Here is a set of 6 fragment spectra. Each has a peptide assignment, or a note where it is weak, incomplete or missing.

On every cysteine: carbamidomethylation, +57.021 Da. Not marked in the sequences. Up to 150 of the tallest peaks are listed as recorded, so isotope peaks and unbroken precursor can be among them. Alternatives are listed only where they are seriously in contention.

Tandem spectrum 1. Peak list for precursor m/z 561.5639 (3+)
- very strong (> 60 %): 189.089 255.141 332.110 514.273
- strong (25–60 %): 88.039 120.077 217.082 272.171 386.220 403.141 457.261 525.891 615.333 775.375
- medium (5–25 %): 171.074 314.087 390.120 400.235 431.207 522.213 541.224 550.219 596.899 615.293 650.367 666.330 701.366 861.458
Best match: SEDAFDDQCTGANPR (near certain)
Mods: only the fixed ones
Elemental formula: C66H99N21O29S
Bond coverage: 7 of 14
Fragment matches:
88.039	imm D
189.089	a2
217.082	b2
255.141	y2-NH3
272.171	y2
332.110	b3
386.220	y3
403.141	b4
514.273	y5
550.219	b5

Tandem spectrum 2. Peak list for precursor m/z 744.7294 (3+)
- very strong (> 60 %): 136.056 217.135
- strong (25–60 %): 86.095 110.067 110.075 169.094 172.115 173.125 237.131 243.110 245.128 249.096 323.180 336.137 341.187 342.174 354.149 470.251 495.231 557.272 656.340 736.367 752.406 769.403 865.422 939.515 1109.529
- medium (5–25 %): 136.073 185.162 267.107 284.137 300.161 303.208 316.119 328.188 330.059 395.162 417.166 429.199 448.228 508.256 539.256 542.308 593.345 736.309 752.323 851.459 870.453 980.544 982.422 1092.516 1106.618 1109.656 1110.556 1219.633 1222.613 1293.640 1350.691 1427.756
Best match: MLLEQHVEELAGIIVSEHGK (very likely)
Mods: none
Elemental formula: C98H162N26O31S
Bond coverage: 9 of 19
Fragment matches:
86.095	imm L/I
217.135	a2
245.128	b2
323.180	y3-H2O
341.187	y3
539.256	y5-H2O
557.272	y5
656.340	y6
752.406	y7-NH3
851.459	b7
939.515	y9
1092.516	b9-NH3
1106.618	y11-NH3
1109.529	b9
1222.613	b10
1293.640	b11
1350.691	b12

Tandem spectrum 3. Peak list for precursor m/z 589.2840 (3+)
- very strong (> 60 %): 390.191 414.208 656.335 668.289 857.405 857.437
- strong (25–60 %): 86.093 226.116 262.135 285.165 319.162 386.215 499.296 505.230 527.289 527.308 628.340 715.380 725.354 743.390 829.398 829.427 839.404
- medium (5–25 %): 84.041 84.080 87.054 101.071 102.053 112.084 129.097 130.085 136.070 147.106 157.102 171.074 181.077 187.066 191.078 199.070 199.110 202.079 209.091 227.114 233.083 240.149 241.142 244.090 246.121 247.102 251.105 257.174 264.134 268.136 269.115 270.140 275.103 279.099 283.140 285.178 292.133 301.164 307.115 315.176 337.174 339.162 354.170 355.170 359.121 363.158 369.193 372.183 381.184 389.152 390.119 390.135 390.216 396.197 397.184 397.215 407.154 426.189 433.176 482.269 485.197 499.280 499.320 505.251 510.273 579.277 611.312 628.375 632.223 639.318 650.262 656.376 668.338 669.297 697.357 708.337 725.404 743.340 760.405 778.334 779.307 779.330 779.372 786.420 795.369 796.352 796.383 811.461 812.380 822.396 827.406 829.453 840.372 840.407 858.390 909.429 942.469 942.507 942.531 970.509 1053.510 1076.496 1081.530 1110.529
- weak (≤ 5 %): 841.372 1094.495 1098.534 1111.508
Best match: RQEIESNLQYDAGDK (near certain)
Mods: none
Elemental formula: C73H116N22O29
Bond coverage: 12 of 14
Fragment matches:
84.080	imm K-NH3
87.054	imm N
101.071	imm Q
130.085	y1-NH3
244.090	DAG internal
257.174	a2
262.135	y2
268.136	b2-NH3
279.099	YD internal
285.165	b2
319.162	y3
359.121	DAGD internal
372.183	b6++
386.215	a3
390.191	y4
396.197	b3-H2O
397.184	b3-NH3
407.154	QYD internal
414.208	b3
499.296	a4
505.230	y5
510.273	b4-NH3
527.289	b4
628.340	a5
639.318	b5-NH3
656.335	b5
668.289	y6
669.297	y6 13C
725.354	b6-H2O
778.334	y7-H2O
779.330	y7-NH3
796.352	y7
839.404	b7-H2O
840.372	b7-NH3
840.407	b7-H2O 13C
841.372	b7-NH3 13C
857.405	b7
909.429	y8
970.509	b8
1081.530	b9-NH3
1098.534	b9

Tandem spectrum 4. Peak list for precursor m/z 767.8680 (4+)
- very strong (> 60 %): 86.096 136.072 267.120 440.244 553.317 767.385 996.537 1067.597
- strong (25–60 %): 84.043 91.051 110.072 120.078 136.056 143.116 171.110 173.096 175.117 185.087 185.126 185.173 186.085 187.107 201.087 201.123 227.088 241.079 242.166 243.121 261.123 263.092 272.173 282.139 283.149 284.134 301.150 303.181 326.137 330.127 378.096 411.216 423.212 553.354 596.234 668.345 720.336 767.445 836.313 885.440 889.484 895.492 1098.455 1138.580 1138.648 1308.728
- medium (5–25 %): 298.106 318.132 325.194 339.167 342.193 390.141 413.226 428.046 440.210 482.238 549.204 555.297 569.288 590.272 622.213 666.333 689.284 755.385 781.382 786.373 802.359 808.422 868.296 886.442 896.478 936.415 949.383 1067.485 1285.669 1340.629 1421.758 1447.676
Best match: IVDDM[Oxidation]FETMYAEEGIGLAATQVDIHQR (toss-up); else IVDDMFETM[Oxidation]YAEEGIGLAATQVDIHQR (toss-up)
Fragment matches, assuming the first:
86.096	imm L/I
110.072	imm H
120.078	imm F
175.117	y1
301.150	ATQ internal
303.181	y2
378.096	DDM[Oxidation] internal
423.212	y3-NH3
440.244	y3
553.317	y4
668.345	y5
895.492	y7
949.383	b8-H2O
996.537	y8
1098.455	b9
1138.580	y10
1308.728	y12
1421.758	y13
1447.676	b26++

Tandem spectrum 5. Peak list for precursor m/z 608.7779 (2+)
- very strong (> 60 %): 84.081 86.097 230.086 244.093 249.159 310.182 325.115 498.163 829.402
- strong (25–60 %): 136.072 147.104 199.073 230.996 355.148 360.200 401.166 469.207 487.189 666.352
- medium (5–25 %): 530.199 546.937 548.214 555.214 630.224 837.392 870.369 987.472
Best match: DNGTYNEIYK (very likely)
Mods: none
Elemental formula: C53H77N13O20
Bond coverage: 4 of 9
Fragment matches:
84.081	imm K-NH3
86.097	imm L/I
310.182	y2
666.352	y5
829.402	y6
987.472	y8

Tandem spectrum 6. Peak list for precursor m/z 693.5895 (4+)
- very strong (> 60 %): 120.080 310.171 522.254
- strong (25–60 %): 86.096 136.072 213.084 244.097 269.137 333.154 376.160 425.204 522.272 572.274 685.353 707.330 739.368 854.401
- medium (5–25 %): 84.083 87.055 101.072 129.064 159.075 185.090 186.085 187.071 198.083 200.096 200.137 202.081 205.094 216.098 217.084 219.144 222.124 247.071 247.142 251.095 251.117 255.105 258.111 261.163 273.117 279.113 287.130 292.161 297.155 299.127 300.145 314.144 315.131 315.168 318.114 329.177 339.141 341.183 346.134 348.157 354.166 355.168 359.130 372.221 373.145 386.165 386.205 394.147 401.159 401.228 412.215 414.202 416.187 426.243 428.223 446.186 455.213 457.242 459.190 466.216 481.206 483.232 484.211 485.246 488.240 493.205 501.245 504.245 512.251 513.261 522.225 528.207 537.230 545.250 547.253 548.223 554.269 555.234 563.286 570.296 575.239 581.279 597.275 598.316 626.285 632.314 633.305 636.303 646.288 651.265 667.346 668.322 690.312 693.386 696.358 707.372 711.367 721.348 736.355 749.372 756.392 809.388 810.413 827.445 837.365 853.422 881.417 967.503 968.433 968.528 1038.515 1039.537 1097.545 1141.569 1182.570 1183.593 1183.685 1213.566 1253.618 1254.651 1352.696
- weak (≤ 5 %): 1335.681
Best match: ASNIGEIAAAGADMFVAGSAIFGQPDYK (very likely)
Mods: none
Elemental formula: C123H187N31O40S
Bond coverage: 17 of 27
Fragment matches:
86.096	imm L/I
87.055	imm N
120.080	imm F
159.075	b2
216.098	AGS internal
255.105	b3-H2O
273.117	b3
310.171	y2
315.131	AGAD internal
333.154	FGQ internal
354.166	y6++
386.205	b4
425.204	y3
504.245	y4-H2O
522.254	y4
554.269	y10-H2O++
555.234	b6-NH3
563.286	y10++
572.274	b6
632.314	y5-H2O
667.346	b7-H2O
668.322	b7-NH3
685.353	b7
690.312	y6-NH3
707.330	y6
739.368	b8-NH3
756.392	b8
837.365	y7-NH3
854.401	y7
881.417	b10-NH3
967.503	y8
1038.515	y9
1182.570	y11
1253.618	y12
1352.696	y13

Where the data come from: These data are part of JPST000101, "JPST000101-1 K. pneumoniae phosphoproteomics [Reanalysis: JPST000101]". Species sampled: Klebsiella pneumoniae. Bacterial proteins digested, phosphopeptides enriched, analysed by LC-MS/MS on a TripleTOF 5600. Peptides were generated by digestion with trypsin. These spectra were measured on TripleTOF 5600.